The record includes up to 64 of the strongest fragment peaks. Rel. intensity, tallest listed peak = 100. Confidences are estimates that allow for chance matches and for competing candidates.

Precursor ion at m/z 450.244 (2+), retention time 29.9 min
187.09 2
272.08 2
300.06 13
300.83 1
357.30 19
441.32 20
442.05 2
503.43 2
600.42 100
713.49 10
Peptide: ADIPENIK [probable, 90%]
Modified residues: none; Calculated monoisotopic mass: 898.4760 Da; Matched intensity: 97%; Cleavages seen: 3 of 7; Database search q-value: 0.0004; Taxon: Bacteroides thetaiotaomicron; Residues the ladder does not order: A1-D2, E5-K8
Fragment ions: y4 (503.43) | y5 (600.42) | y6 (713.49) | b2 (187.09) | b3 (300.06) | y3-NH3 or y6^2 (357.30) | precursor-H2O^2 (441.32)

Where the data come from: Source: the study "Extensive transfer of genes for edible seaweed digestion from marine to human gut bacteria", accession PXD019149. This sample is of Bacteroides thetaiotaomicron origin. Experimental condition: strain: 3731. The sample was digested using trypsin. The instrument in this experiment was LTQ Orbitrap Classic; ions were fragmented by CID. Low-resolution MS/MS; allow 0.5 m/z on fragment masses.